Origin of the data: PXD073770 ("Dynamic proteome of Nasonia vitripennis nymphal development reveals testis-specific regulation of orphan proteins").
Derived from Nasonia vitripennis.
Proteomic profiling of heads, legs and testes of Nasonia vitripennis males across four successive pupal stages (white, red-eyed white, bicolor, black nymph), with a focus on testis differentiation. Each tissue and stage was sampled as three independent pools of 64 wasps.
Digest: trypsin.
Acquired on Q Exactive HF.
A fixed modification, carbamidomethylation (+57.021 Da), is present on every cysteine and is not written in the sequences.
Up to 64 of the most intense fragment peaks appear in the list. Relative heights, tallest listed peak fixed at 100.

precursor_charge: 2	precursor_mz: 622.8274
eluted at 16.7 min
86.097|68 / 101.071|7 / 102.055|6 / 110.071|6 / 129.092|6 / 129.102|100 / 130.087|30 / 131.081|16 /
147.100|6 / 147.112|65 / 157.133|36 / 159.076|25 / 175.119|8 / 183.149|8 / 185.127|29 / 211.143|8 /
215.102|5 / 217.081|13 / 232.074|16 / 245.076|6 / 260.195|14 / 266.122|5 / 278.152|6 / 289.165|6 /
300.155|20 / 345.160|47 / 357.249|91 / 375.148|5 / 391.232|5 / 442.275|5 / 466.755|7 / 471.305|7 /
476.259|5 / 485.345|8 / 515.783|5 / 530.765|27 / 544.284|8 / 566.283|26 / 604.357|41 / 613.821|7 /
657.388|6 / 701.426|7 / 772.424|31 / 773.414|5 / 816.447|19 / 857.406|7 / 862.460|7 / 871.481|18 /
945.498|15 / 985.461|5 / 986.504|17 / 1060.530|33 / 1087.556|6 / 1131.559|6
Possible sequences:
* LADEDAQNKIK | high
Theoretical neutral mass: 1243.6408 Da
Explained intensity: 54%
Precursor neutral mass: 1243.640 Da
Peak annotations:
* 86.10 = imm L/I
* 101.07 = imm Q
* 102.06 = imm E
* 129.10 = y1-H2O+
* 130.09 = y1-NH3+
* 147.11 = y1+
* 157.13 = a2+
* 185.13 = b2+
* 217.08 = internal DE-CO
* 245.08 = internal DE
* 260.20 = y2+
* 300.16 = b3+
* 530.77 = y9++
* 566.28 = y10++
* 613.82 = p-H2O++
* 701.43 = y6+
* 816.45 = y7+
* 945.50 = y8+
* 985.46 = b9+
* 1060.53 = y9+
* 1131.56 = y10+
Probable co-eluting peptide: SATDVDGDKPIK/2 at m/z 623.32, with b2+ 159.08, y3+ 357.25, b4+ 375.15, y4+ 485.35, y6+ 657.39, y8+ 871.48, y10+ 1087.56